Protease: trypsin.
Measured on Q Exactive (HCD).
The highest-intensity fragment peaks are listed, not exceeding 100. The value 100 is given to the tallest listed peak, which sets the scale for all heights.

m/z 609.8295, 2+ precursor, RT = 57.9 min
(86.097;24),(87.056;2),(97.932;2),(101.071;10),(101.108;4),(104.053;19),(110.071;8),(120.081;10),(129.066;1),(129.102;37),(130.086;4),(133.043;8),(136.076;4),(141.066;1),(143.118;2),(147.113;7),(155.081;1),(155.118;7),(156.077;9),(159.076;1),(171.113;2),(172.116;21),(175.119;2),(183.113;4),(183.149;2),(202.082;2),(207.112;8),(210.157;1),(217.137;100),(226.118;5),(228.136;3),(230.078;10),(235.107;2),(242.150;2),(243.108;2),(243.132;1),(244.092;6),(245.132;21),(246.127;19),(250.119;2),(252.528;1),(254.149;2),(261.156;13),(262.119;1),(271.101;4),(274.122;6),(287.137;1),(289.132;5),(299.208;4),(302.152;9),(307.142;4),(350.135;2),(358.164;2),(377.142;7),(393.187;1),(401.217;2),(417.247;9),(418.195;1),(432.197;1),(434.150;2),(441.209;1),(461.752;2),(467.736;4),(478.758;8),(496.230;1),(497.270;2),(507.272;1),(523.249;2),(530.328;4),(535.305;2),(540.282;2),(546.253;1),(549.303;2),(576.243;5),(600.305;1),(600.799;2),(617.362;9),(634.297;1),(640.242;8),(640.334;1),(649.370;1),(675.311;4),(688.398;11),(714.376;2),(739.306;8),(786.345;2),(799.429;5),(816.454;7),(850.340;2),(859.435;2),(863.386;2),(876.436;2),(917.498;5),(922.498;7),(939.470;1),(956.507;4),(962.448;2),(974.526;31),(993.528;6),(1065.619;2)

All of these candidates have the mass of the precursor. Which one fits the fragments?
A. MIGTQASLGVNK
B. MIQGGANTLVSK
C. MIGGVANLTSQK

The answer is A.

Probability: 99%
Ion assignments: 86.097 (immonium L/I); 87.056 (immonium N); 101.071 (immonium Q); 101.108 (immonium K); 104.053 (immonium M); 129.102 (y1-H2O+); 130.086 (y1-NH3+); 141.066 (GT-H2O internal); 143.118 (IG-CO internal); 147.113 (y1+); 159.076 (GT internal); 171.113 (IG internal); 217.137 (a2+); 245.132 (b2+); 261.156 (y2+); 287.137 (GTQ internal); 302.152 (b3+); 417.247 (y4+); 478.758 (y10-H2O++); 530.328 (y5+); 535.305 (y11-H2O++); 617.362 (y6+); 688.398 (y7+); 799.429 (y8-NH3+); 816.454 (y8+); 859.435 (b9+); 917.498 (y9+); 956.507 (y10-H2O+); 974.526 (y10+)